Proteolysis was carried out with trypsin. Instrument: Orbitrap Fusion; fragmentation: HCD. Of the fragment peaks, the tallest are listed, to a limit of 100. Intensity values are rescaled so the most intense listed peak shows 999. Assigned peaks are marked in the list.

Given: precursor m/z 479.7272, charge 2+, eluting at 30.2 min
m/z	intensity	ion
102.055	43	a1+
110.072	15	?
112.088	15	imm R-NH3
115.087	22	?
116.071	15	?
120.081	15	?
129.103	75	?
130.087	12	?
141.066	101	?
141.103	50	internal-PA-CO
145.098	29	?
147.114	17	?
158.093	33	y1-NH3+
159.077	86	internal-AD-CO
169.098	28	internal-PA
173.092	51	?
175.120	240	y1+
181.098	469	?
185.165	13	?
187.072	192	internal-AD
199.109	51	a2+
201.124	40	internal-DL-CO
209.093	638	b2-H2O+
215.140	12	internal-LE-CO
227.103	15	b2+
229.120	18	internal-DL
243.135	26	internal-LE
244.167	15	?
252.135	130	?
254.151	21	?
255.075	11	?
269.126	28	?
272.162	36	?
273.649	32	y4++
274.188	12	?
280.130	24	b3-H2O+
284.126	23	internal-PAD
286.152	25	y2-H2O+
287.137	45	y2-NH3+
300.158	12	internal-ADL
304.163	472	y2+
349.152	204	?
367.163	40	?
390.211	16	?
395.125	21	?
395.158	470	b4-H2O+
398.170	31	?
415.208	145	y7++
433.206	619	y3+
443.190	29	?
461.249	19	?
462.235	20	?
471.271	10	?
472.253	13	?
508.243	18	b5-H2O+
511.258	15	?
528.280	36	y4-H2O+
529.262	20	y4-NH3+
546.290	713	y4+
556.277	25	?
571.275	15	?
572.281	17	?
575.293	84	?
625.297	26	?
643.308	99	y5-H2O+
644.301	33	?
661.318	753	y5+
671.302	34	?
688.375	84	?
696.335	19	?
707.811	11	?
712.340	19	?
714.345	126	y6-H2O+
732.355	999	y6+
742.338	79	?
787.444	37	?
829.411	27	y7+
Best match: EPADLEER [confident, 99%]
Mods: none
Theoretical neutral mass: 957.4403 Da
Precursor mass error: -0.5 ppm
Intensity explained: 76%
Backbone bonds with an ion: 7 of 7
Apparently also in the isolation window: TAVINAASGR/2 at m/z 480.27, with 173.092 -> b2+, 272.162 -> b3+, 390.211 -> y4+, 461.249 -> y5+, 575.293 -> y6+, 688.375 -> y7+, 787.444 -> y8+